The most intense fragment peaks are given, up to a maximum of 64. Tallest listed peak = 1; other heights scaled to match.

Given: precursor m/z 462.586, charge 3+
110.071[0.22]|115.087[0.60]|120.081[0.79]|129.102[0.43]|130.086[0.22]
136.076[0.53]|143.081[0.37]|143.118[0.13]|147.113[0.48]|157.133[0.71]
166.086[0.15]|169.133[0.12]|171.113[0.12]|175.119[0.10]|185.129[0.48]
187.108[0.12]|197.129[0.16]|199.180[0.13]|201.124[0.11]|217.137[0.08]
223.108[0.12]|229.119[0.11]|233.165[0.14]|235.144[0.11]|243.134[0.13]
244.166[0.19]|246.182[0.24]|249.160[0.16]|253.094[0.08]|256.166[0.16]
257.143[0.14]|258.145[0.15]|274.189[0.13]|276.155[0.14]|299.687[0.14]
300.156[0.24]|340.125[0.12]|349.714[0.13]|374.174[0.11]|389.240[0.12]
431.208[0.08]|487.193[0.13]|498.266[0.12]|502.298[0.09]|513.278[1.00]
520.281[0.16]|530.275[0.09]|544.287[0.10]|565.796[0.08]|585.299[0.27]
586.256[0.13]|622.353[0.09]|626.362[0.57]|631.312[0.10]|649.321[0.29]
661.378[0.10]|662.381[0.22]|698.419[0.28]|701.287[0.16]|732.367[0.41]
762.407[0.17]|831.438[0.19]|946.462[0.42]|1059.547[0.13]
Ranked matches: {"AALALDVFSHDVK": "firm, 99%"}
Monoisotopic mass: 1384.7351 Da
Matched intensity: 57%
Backbone bonds with an ion: 11 of 12
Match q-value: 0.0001
Precursor neutral mass: 1384.736 Da
Assignments:
147.113,y1 +K
246.182,y2 +V
498.266,y4 +HD
585.299,y5 +S
732.367,y6 +F
831.438,y7 +V
946.462,y8 +D
1059.547,y9 +L
530.275,y9^2+
565.796,y10^2+ +A
143.081,b2 +AA
256.166,b3 +L
513.278,b10^2+
129.102,y1-H2O
130.086,y1-NH3
115.087,a2
157.133,AL-CO internal
185.129,AL internal
201.124,LD-CO internal
229.119,LD internal
253.094,HD internal
300.156,ALD internal
340.125,SHD internal
487.193,FSHD internal
110.071,imm H
120.081,imm F
Likely co-fragmented peptide: IRQDIIEMLEK (3+), giving y2 276.155, y3 389.240, y4 520.281, b5 626.362, y5 649.321, y6 762.407

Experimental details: Peptides were produced with trypsin as the protease. MS/MS on Orbitrap Exploris 480, fragmentation by HCD.